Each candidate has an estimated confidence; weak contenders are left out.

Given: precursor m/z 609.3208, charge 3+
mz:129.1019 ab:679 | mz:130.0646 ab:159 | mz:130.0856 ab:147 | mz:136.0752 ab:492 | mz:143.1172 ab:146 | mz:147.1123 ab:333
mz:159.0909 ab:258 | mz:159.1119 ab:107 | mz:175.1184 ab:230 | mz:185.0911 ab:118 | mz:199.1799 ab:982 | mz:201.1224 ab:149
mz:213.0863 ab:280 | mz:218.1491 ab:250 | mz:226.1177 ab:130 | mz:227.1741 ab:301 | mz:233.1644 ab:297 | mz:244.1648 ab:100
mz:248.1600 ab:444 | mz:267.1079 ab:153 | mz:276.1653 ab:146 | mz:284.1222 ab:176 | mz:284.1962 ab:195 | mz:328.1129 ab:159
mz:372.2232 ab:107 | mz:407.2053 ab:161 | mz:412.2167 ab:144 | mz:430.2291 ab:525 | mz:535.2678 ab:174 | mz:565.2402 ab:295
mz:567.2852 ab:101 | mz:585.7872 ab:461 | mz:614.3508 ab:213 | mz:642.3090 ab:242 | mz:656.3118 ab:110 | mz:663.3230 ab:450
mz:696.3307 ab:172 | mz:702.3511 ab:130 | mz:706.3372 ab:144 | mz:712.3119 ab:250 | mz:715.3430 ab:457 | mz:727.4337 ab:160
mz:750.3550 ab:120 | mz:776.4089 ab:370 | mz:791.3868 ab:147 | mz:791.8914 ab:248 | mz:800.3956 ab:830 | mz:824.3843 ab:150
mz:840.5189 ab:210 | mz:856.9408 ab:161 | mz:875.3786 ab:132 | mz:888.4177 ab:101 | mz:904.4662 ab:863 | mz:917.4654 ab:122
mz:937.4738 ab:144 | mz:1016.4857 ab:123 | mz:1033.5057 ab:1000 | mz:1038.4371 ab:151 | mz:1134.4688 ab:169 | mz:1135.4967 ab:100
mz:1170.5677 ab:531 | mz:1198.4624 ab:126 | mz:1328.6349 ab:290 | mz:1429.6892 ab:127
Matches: {"LLGLTGTHEQIQQMTR": "90%"}
PTMs: none
Chemical formula: C77H132N24O25S
Precursor error: -6.0 ppm
Intensity explained: 51%
Cleavages seen: 14 of 15
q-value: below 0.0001
Source protein: SCO1 (MEDL_19602, A0A8S3REI6)
Position in protein: 243-258
Species: Mytilus edulis
Measured neutral mass: 1824.941 Da
Stretches of unproven order: G6-T7
Assigned peaks:
- 175.1184: y1
- 199.1799: a2
- 227.1741: b2
- 267.1079: internal-HE
- 276.1653: y2
- 284.1962: b3
- 407.2053: y3
- 535.2678: y4
- 585.7872: y9 2+
- 656.3118: y11-NH3 2+
- 663.3230: y5
- 706.3372: y12-H2O 2+
- 715.3430: y12 2+
- 776.4089: y6
- 791.3868: y14-H2O 2+
- 791.8914: y14-NH3 2+
- 800.3956: y14 2+
- 856.9408: y15 2+
- 904.4662: y7
- 1016.4857: y8-NH3
- 1033.5057: y8
- 1170.5677: y9
- 1328.6349: y11
- 1429.6892: y12

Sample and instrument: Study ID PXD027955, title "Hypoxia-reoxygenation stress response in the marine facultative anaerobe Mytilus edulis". Sample: Mytilus edulis. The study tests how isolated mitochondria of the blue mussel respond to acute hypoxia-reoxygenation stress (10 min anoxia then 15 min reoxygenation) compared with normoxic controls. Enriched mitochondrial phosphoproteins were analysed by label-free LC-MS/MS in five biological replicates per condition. Sample details: material: digestive gland mitochondria; extract: phosphoprotein enrichment; treatment: hypoxia-reoxygenation (10 min anoxia, 15 min reoxygenation). Cleavage enzyme: trypsin. MS/MS acquired on Q Exactive.